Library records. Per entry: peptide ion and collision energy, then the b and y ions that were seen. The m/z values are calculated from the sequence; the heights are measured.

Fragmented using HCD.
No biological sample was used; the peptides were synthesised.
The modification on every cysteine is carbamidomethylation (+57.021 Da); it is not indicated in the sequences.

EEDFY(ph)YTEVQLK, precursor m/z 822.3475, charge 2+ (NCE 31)
147.113 13 y1
259.092 11 b2
260.197 20 y2
374.119 12 b3
388.255 29 y3
487.324 38 y4
521.188 2 b4
616.366 27 y5
635.791 20 y9++
717.414 54 y6
764.217 2 b5
880.477 100 y7
1123.507 83 y8
1270.576 19 y9
1385.602 20 y10

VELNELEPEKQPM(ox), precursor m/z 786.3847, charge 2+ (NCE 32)
166.053 13 y1
229.118 41 b2
263.106 100 y2
342.202 9 b3
391.165 7 y3
456.245 8 b4
519.260 11 y4
585.288 14 b5
648.302 2 y5
698.372 4 b6
745.355 62 y6
827.415 5 b7
874.398 12 y7
987.482 9 y8
1053.510 1 b9
1116.524 3 y9
1181.605 2 b10
1230.567 4 y10
1309.663 10 b11
1343.651 2 y11

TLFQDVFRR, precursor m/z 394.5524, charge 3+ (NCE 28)
175.119 3 y1
215.139 5 b2
289.182 7 y4++
346.696 2 y5++
410.725 9 y6++
484.259 100 y7++
540.801 15 y8++
692.384 2 y5

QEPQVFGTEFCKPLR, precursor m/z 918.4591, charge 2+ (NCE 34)
175.119 24 y1
258.108 12 b2
385.256 26 y3
483.220 5 b4
513.351 7 y4
627.819 5 y10++
673.381 5 y5
789.909 21 y13++
820.450 18 y6
854.430 7 y14++
949.492 15 y7
1050.540 15 y8
1107.562 65 y9
1254.630 100 y10
1353.698 36 y11
1578.810 31 y13

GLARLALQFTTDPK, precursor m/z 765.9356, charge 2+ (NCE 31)
147.113 7 y1
244.166 100 y2
359.193 2 y3
460.240 2 y4
561.288 2 y5
582.372 1 b6
695.456 3 b7
708.356 2 y6
823.515 5 b8
970.583 4 b9
1071.631 3 b10
1133.620 2 y10
1172.679 3 b11
1287.706 92 b12

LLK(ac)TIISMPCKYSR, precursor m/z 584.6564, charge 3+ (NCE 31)
175.119 11 y1
227.175 26 b2
397.281 21 b3
405.700 61 y6++
471.220 6 y7++
498.329 9 b4
514.736 23 y8++
571.278 42 y9++
627.820 28 y10++
678.344 68 y11++
713.340 5 y5
763.397 100 y12++
810.393 96 y6
819.939 9 y13++
941.433 25 y7
1028.465 68 y8
1141.549 44 y9
1254.633 10 y10

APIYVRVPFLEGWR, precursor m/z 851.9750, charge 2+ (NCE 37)
169.097 86 b2
175.119 83 y1
282.181 36 b3
361.198 5 y2
418.220 93 y3
445.245 26 b4
522.305 2 b9++
544.313 12 b5
547.262 7 y4
578.847 2 b10++
580.322 6 y9++
629.856 7 y10++
660.346 5 y5
671.880 1 b12++
700.414 45 b6
711.388 11 y11++
767.930 3 y12++
799.482 14 b7
807.415 6 y6
816.456 9 y13++
904.468 100 y7
1003.536 45 y8
1043.604 9 b9
1156.688 8 b10
1159.637 2 y9
1285.730 26 b11
1342.752 16 b12
1528.831 5 b13

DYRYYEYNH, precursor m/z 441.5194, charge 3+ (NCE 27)
156.077 100 y1
218.103 4 b3++
270.120 20 y2
279.098 4 b2
433.183 31 y3
435.199 23 b3
522.730 37 y7++
562.226 33 y4
598.262 28 b4
604.262 11 y8++
725.289 7 y5
761.325 15 b5
890.368 6 b6

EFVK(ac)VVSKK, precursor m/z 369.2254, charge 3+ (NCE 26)
147.113 14 y1
181.624 3 y3++
231.158 4 y4++
275.208 6 y2
277.118 1 b2
280.692 7 y5++
362.240 37 y3
365.745 100 y6++
415.279 73 y7++
461.308 48 y4
488.813 6 y8++
560.377 39 y5
730.482 16 y6

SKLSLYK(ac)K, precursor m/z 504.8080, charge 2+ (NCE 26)
147.113 7 y1
216.134 32 b2
317.218 7 y2
329.218 14 b3
416.250 3 b4
461.292 6 y7++
480.282 11 y3
529.334 2 b5
593.366 6 y4
680.398 40 y5
692.398 1 b6
793.482 100 y6
862.503 4 b7

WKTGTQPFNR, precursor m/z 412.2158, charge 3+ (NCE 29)
175.119 11 y1
267.145 20 y4++
287.653 7 b5++
289.162 12 y2
416.229 2 b3
436.230 25 y3
473.251 2 b4
524.780 2 y9++
533.283 100 y4
574.298 3 b5
702.357 2 b6
819.411 2 y7
920.458 2 y8